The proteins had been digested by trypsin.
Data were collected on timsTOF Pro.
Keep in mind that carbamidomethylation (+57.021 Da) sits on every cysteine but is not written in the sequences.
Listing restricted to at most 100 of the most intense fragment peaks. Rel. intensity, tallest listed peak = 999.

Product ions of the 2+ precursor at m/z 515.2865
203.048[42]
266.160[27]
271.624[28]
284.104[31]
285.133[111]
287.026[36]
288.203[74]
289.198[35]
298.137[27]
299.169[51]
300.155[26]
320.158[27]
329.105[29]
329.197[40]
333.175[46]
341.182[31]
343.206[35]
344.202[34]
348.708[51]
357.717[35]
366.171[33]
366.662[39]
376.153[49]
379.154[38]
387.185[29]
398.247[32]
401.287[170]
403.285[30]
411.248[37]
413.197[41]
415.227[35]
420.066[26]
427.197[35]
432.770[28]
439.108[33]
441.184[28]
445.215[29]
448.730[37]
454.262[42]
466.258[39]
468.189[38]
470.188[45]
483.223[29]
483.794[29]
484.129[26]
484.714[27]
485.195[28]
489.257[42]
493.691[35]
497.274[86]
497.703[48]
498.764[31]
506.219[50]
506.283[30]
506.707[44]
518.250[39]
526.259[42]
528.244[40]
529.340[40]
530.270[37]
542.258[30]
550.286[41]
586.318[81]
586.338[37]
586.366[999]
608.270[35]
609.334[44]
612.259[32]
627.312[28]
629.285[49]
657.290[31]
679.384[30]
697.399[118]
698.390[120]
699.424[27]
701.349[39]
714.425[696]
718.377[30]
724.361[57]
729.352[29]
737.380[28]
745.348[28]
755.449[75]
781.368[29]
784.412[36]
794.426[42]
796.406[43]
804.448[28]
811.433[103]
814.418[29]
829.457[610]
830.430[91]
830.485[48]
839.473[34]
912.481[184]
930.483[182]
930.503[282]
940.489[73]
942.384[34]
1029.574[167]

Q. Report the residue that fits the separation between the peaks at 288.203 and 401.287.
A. The two peaks differ by 113.084; this matches leucine or isoleucine (L/I), residue mass 113.084.

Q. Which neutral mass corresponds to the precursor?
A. Using (m/z − 1.00728) × 2, the mass is 1028.558 Da.

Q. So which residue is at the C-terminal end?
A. Arginine [R].

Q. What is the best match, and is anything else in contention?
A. VTDQGQLIR
Assignment confidence: very strong

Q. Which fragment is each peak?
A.
288.203	y2
401.287	y3
529.340	y4
586.366	y5
714.425	y6
357.717	y6++
829.457	y7
415.227	y7++
930.503	y8
629.285	b6
697.399	y6-NH3
811.433	y7-H2O
912.481	y8-H2O
298.137	b3-H2O
483.223	b5-H2O
612.259	b6-NH3
724.361	b7-H2O
506.283	p-H2O++
1029.574	p
299.169	GQL internal